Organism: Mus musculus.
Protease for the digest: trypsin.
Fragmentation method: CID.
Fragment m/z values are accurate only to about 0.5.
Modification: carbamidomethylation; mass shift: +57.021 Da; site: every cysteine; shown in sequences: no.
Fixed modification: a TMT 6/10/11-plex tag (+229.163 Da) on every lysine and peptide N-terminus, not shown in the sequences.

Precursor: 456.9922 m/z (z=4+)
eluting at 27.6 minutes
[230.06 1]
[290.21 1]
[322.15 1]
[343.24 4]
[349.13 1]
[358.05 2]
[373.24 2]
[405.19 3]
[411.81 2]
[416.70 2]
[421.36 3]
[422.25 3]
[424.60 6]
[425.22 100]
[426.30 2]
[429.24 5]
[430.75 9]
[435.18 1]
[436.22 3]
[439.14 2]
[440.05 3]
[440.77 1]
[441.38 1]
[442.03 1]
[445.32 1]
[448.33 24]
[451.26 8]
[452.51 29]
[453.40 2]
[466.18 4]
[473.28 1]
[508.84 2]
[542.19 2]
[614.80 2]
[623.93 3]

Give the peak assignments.
m/z 623.93: y10++
m/z 466.18: b2+ +VH
m/z 508.84: b6++
m/z 448.33: b2-H2O+
m/z 452.51: precursor-H2O++++

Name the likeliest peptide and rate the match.
#1 VHIYHHTGNNTFR, probability 99%

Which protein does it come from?
Protein enabled homolog (Enah, Q03173), residues 35 to 47.

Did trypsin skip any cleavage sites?
Zero missed sites.